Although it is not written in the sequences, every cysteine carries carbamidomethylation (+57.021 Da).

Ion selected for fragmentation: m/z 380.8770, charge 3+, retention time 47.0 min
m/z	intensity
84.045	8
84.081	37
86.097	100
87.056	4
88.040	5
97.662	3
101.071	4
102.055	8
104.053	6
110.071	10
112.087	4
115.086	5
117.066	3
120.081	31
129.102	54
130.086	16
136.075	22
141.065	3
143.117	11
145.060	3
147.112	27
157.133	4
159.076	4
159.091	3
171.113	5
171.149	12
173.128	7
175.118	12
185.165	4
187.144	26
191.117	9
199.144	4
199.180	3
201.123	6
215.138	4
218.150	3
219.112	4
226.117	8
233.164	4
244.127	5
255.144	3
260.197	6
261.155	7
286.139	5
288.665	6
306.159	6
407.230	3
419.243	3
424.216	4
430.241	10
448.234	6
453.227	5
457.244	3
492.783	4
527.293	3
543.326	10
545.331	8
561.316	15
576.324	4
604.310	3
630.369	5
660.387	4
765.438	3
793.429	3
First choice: SGVRGFLYNK
Confidence in the match: firm, 99%
Lower-ranked matches: -
Share of listed intensity explained: 55%; Bonds covered: 8 of 9; Neutral mass: 1139.609 Da; Stretches of unproven order: R4-G5
Marked peaks:
y1	147.112
y2	261.155
y3	424.216
y9++	527.293
b2	145.060
b3	244.127
b5	457.244
b6	604.310
y1-H2O	129.102
y1-NH3	130.086
b3-H2O	226.117
a2	117.066
a6	576.324
immonium K-NH3	84.081
immonium L/I	86.097
immonium N	87.056
immonium R-NH3	112.087
immonium F	120.081
immonium Y	136.075

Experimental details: Sample conditions: organism: Homo sapiens; material: dental calculus (archaeological). The peptides result from digestion with trypsin. The peptide ions were fragmented by HCD; the mass spectrometer was Q Exactive Plus.